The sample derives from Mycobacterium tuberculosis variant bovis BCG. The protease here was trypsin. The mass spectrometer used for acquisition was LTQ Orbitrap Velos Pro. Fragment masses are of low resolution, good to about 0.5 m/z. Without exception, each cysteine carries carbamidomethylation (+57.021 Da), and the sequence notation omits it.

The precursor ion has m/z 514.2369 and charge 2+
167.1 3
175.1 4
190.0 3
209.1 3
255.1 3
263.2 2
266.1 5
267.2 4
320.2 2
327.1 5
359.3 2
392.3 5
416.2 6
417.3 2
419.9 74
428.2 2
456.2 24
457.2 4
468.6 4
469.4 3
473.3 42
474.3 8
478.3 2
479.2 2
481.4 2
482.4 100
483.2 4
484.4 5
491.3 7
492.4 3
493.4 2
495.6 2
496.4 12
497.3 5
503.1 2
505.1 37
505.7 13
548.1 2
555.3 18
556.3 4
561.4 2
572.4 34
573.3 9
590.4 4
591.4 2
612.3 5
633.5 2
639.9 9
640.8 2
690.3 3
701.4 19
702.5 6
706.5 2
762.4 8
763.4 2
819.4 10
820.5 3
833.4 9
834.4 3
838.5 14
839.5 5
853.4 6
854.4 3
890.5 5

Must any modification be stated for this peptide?
Yes, report acetylation on the N-terminus and oxidation on M1.

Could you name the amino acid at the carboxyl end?
Arginine, R.

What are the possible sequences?
[+42.0106]-M[+15.9949]HEVGGPSR - very strong, 99%

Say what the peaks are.
y1 = 175.1; b1 = 190.0; b2 = 327.1; y3 = 359.3; y4 = 416.2; y4 isotope = 417.3; y8++ = 419.9; a3 = 428.2; b3 = 456.2; b3 isotope = 457.2; y5 = 473.3; y5 isotope = 474.3; precursor-H2O++ = 505.1; b4 = 555.3; b4 isotope = 556.3; y6 = 572.4; y6 isotope = 573.3; b5 = 612.3; y7 = 701.4; y7 isotope = 702.5; y8 = 838.5; y8 isotope = 839.5; b8 = 853.4; b8 isotope = 854.4

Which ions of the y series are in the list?
y1, y3, y4, y5, y6, y7 and y8.

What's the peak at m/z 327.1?
The ion b2 gives the peak at m/z 327.1; it corresponds to the first 2 residues (MH), charge 1+.